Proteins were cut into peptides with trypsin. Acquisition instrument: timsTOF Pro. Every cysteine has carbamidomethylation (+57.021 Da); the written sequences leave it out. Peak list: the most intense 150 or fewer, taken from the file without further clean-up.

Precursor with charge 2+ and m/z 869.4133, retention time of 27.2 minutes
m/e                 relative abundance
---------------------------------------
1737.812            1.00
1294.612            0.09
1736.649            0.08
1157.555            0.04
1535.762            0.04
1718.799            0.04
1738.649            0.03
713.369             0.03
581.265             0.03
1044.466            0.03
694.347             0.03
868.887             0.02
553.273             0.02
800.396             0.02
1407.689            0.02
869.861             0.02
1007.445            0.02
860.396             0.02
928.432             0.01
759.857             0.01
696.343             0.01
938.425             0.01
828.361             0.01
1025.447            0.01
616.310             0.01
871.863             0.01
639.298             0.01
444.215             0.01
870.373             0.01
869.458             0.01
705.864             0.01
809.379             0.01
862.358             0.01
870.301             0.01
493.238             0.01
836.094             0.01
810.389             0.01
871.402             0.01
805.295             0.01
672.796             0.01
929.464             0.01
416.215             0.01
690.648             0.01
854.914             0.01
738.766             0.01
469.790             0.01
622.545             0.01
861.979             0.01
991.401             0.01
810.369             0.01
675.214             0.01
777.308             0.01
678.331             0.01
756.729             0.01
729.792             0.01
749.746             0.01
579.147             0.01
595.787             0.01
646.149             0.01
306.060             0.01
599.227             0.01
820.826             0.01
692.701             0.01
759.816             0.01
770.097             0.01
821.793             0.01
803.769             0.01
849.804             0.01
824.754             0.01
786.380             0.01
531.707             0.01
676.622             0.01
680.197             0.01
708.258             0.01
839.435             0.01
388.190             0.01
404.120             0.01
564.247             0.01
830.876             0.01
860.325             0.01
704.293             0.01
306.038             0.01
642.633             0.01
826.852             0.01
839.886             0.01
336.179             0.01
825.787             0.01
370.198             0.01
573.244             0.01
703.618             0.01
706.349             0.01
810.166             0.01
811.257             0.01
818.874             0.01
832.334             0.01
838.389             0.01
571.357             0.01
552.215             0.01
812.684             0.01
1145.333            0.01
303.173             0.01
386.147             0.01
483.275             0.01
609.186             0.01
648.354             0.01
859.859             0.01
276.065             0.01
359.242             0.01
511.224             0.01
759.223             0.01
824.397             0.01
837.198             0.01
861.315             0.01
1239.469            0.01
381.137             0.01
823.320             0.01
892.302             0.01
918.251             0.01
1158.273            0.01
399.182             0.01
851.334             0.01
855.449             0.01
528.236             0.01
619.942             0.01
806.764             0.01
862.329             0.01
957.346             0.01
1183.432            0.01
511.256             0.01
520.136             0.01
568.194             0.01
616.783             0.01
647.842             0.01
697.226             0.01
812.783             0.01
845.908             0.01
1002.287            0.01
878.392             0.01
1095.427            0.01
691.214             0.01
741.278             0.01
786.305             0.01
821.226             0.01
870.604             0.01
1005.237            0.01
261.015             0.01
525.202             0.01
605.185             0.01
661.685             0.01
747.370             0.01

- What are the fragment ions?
  y2: 303.173
y7: 616.310
y8: 713.369
y9: 800.396
y11: 1044.466
y12: 1157.555
y13: 1294.612
y14: 1407.689
y15: 1535.762
b4: 444.215
b5: 581.265
b6: 694.347
b7: 809.379
b8: 938.425
b9: 1025.447
y8-NH3: 696.343
y13-NH3++: 639.298
y15-NH3++: 759.857
b5-NH3: 564.247
b9-H2O: 1007.445
b12-H2O++: 616.783
a4: 416.215
a5: 553.273
prec-H2O++: 860.396
prec: 1737.812
b7 isotope: 810.389

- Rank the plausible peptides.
  1) SDQIHLDESPAGAGGQR [very strong]

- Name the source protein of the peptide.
  CUB domain-containing protein (zgc:66455, A0A8C1NNG7, Cyprinus carpio), residues 105 to 121; it is shared, with other genes numbering 2.